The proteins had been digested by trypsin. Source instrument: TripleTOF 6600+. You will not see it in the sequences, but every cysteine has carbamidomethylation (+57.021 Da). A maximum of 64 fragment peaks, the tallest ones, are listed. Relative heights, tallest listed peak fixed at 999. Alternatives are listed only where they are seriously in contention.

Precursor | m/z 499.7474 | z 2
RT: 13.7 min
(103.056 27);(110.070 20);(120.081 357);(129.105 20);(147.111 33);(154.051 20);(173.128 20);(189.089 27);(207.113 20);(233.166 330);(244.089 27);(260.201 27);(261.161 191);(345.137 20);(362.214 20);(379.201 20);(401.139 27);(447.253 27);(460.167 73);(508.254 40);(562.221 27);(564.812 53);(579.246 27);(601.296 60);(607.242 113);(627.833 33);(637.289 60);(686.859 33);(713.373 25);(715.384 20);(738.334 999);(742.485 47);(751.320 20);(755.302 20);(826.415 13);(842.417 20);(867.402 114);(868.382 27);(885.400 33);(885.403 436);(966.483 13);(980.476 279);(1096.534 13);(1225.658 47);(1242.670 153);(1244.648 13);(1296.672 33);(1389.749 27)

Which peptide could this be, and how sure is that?
1) IFTEEMTK (0.99)

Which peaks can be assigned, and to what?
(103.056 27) [?];(110.070 20) [?];(120.081 357) [Imm-F];(129.105 20) [?];(147.111 33) [y1];(154.051 20) [?];(173.128 20) [?];(189.089 27) [?];(207.113 20) [?];(233.166 330) [a2];(244.089 27) [?];(260.201 27) [?];(261.161 191) [b2];(345.137 20) [?];(362.214 20) [b3];(379.201 20) [y3];(401.139 27) [?];(447.253 27) [?];(460.167 73) [?];(508.254 40) [y4];(562.221 27) [?];(564.812 53) [?];(579.246 27) [?];(601.296 60) [?];(607.242 113) [?];(627.833 33) [?];(637.289 60) [y5];(686.859 33) [?];(713.373 25) [?];(715.384 20) [?];(738.334 999) [y6];(742.485 47) [?];(751.320 20) [b6];(755.302 20) [?];(826.415 13) [?];(842.417 20) [?];(867.402 114) [y7-H2O];(868.382 27) [y7-NH3];(885.400 33) [?];(885.403 436) [y7];(966.483 13) [?];(980.476 279) [?];(1096.534 13) [?];(1225.658 47) [?];(1242.670 153) [?];(1244.648 13) [?];(1296.672 33) [?];(1389.749 27) [?]